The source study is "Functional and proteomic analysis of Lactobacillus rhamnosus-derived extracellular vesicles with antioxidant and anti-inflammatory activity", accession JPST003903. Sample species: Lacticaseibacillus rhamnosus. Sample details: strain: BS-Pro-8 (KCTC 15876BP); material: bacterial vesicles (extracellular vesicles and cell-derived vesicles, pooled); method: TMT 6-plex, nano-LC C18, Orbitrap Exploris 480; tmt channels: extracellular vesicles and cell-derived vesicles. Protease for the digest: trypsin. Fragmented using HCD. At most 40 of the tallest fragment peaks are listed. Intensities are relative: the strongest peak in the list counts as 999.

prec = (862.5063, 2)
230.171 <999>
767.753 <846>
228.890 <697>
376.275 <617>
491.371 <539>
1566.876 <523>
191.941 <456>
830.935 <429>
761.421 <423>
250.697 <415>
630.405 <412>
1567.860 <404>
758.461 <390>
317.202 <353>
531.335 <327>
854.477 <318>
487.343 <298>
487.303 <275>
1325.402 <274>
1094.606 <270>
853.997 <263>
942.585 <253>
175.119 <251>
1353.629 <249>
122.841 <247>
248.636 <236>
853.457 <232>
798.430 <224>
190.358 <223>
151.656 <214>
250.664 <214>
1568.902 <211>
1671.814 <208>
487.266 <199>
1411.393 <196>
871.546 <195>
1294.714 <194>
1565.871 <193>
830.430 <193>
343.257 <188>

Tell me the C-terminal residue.
Lysine, written K.

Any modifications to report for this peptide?
Yes, list a TMT 6/10/11-plex tag on the N-terminus and a TMT 6/10/11-plex tag on K11.

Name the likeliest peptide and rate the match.
[+229.1629]-SLTVQLAYQDK[+229.1629]
Confidence: 99%
Could also be: none found

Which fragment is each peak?
tag ion (230.17), b1 (317.20), y1 (376.28), b3 (531.34), b4 (630.41), b5 (758.46), y5 (853.46), precursor-NH3^2 (854.00), b6 (871.55), b7 (942.59), y7 (1094.61), y9 (1294.71)

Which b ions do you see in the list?
b1, b3, b4, b5, b6 and b7.

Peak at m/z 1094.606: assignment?
That peak, m/z 1094.606, is y7: the last 7 residues (QLAYQDK), charge 1+.

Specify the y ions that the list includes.
y1, y5, y7 and y9.